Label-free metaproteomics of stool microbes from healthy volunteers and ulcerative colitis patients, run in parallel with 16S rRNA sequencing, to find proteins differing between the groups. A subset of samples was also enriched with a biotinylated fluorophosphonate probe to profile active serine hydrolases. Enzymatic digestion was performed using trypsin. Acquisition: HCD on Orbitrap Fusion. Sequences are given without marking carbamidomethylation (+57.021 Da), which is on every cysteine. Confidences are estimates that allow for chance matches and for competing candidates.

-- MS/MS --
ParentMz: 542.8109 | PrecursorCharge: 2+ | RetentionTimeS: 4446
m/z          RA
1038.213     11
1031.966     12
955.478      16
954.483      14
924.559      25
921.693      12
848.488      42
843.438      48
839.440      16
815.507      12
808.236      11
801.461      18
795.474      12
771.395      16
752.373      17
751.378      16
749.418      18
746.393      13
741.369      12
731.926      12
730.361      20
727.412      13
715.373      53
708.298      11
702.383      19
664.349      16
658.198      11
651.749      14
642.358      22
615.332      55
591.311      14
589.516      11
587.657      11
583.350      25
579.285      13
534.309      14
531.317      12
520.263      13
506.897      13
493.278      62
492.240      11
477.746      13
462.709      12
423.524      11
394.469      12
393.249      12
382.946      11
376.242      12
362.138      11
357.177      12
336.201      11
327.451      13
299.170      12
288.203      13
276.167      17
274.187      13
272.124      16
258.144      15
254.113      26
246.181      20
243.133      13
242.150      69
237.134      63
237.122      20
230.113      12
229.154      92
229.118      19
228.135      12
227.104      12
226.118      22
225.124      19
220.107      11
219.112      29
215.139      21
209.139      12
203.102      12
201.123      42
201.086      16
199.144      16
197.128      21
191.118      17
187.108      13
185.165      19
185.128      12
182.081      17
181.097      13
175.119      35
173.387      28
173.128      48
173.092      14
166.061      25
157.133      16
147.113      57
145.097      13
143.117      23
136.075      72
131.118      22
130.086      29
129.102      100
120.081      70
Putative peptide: VHVQDLFVK - very strong, 99%
Mods: none | Chemical formula: C51H81N13O13 | Theoretical neutral mass: 1083.6077 Da | Precursor mass error: -0.4 ppm | Matched intensity: 28% | Cleavages seen: 7 of 8
Labelled peaks:
- 147.11: y1+
- 246.18: y2+
- 393.25: y3+
- 749.42: y6+
- 848.49: y7+
- 493.28: y8++
- 237.13: b2+
- 336.20: b3+
- 579.29: b5+
- 839.44: b7+
- 129.10: y1-H2O+
- 130.09: y1-NH3+
- 229.15: y2-NH3+
- 209.14: a2+
- 357.18: internal QDL
- 120.08: immonium F